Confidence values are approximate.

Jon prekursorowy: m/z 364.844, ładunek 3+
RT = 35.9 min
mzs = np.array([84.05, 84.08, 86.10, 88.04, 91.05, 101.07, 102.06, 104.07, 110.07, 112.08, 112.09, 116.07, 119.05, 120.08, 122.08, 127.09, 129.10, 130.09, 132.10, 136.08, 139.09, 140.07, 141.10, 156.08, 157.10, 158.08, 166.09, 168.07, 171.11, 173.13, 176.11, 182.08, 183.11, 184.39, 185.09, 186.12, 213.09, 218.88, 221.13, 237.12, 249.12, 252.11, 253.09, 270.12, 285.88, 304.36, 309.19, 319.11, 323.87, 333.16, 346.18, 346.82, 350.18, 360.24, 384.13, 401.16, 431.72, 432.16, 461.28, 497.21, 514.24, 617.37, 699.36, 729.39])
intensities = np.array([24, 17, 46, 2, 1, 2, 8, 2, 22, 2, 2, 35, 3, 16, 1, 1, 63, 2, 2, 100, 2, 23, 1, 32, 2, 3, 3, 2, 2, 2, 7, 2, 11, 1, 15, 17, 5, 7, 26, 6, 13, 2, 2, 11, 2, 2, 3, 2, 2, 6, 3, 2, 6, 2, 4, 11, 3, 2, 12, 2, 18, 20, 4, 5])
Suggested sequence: ETYGKIMNH
Conf.: 99%
Close rivals: none
Modifications: none
Chemical formula: C47H73N13O15S
Matched intensity: 51%
Cleavages seen: 6 of 8
Observed mass: 1091.510 Da
What each peak is:
- imm(E-H2O), 84.05
- imm(K-NH3), 84.08
- imm(L/I), 86.10
- a1+, 102.06
- imm(H), 110.07
- imm(Y), 136.08
- y1+, 156.08
- int GK, 186.12
- b2-H2O+, 213.09
- y2-H2O+, 252.11
- y2-NH3+, 253.09
- y2+, 270.12
- y6++, 350.18
- y3-NH3+, 384.13
- y3+, 401.16
- y7++, 431.72
- y4-NH3+, 497.21
- y4+, 514.24
- y6+, 699.36

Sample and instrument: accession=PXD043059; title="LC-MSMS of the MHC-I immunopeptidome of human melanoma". This one is from Homo sapiens. The sample: extract: MHC class I immunoprecipitated peptides. No protease was used to prepare these peptides. Acquisition was done on orbitrap.